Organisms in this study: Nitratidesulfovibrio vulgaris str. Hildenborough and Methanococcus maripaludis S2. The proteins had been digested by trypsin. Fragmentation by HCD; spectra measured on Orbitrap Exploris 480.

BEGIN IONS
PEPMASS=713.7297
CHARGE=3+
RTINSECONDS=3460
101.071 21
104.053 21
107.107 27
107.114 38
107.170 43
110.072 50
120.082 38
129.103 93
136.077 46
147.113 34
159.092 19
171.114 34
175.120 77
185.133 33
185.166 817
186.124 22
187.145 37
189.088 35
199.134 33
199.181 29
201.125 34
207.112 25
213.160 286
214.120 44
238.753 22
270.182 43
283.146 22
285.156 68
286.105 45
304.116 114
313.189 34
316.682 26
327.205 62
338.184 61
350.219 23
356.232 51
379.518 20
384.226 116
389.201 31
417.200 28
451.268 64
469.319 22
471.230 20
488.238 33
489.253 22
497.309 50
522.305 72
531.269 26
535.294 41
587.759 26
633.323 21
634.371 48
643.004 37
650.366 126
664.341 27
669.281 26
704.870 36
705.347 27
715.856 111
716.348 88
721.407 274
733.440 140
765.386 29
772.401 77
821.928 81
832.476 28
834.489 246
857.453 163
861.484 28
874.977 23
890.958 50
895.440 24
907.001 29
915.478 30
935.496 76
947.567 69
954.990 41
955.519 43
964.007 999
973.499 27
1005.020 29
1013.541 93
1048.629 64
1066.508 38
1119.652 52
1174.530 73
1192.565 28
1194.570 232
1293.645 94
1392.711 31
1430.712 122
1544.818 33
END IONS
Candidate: LVGGVAVIHVGAATETEMKEK, 0.99
Mods: none | Formula: C93H159N25O30S | Monoisotopic mass: 2138.1405 Da | Share of listed intensity explained: 57% | Bond coverage: 15 of 20 | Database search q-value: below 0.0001 | From protein: Chaperonin GroEL (groEL, Q72AL6) | Position in protein: 372-392 | Organism: Nitratidesulfovibrio vulgaris | Neutral mass: 2138.167 Da | Order taken from the database: G11-A12, A13-E15, M18-E20
Peaks accounted for: {"104.053": "imm M", "110.072": "imm H", "129.103": "y1-H2O", "147.113": "y1", "171.114": "int(VA)", "185.166": "a2", "213.160": "b2", "214.120": "int(VGG)", "270.182": "b3", "285.156": "int(GGVA)", "313.189": "int(VGGV)", "327.205": "b4", "350.219": "int(VIH)", "469.319": "a6", "497.309": "b6", "535.294": "y4", "643.004": "y19+++", "664.341": "y5", "715.856": "y13++", "765.386": "y6", "772.401": "y14++", "821.928": "y15++", "857.453": "y16++", "935.496": "y18++", "954.990": "y19-H2O++", "964.007": "y19++", "1005.020": "y20-NH3++", "1013.541": "y20++", "1066.508": "y9", "1194.570": "y11", "1293.645": "y12", "1430.712": "y13"}